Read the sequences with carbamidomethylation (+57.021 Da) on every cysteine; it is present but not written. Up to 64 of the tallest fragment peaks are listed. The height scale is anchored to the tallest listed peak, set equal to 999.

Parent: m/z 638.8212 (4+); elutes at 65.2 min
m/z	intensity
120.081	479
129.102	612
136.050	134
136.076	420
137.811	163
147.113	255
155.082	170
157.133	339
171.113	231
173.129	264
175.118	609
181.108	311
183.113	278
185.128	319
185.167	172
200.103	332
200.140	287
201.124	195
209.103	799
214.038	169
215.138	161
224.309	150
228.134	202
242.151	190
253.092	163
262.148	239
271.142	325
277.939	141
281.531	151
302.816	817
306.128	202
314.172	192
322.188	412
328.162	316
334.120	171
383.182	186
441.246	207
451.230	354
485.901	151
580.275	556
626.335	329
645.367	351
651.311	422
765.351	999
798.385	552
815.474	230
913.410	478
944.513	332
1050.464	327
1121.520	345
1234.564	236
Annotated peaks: y1 +R (175.118) | y2 +S (262.148) | y5 +NHL (626.335) | y7 +GD (798.385) | y8 +D (913.410) | y9 +H (1050.464) | y10 +A (1121.520) | b2 +HA (209.103) | b3 +I (322.188) | b4 +E (451.230) | b5 +E (580.275) | b6 +A (651.311) | b7 +N (765.351) | b7(2+) (383.182) | a2 (181.108) | int AI-CO (157.133) | int LG (171.113) | int LS-CO (173.129) | int LS-H2O (183.113) | int AI (185.128) | int AQ (200.103) | int NL-CO (200.140) | int LS (201.124) | int NL (228.134) | int LGA (242.151) | int HD (253.092) | int AQA (271.142) | int AIE (314.172) | int GAQA (328.162)
Candidate sequences: {"HAIEEANLGAQAILAHDGDNHLSR": "confident, 99%"}
Modifications: none
Formula: C107H170N36O37
Calculated monoisotopic mass: 2551.2528 Da
Mass error: +1.1 ppm
Cleavages seen: 13 of 23
Protein: Formate-dependent phosphoribosylglycinamide formyltransferase (purT, B4F1Q4)
Protein positions: 376-399
Taxon: Proteus mirabilis

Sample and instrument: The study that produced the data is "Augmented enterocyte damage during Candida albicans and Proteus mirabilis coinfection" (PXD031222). The study covers Candida albicans and Proteus mirabilis HI4320. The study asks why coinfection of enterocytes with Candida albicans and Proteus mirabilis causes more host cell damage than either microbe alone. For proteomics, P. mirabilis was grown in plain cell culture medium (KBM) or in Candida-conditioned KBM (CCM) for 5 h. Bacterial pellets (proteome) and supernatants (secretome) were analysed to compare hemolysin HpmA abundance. Experimental condition: strain: HI4320; medium: KBM cell culture medium; treatment: none (unconditioned medium); time: 5 h. Enzymatic digestion was performed using trypsin. Mass spectrometer: Q Exactive HF.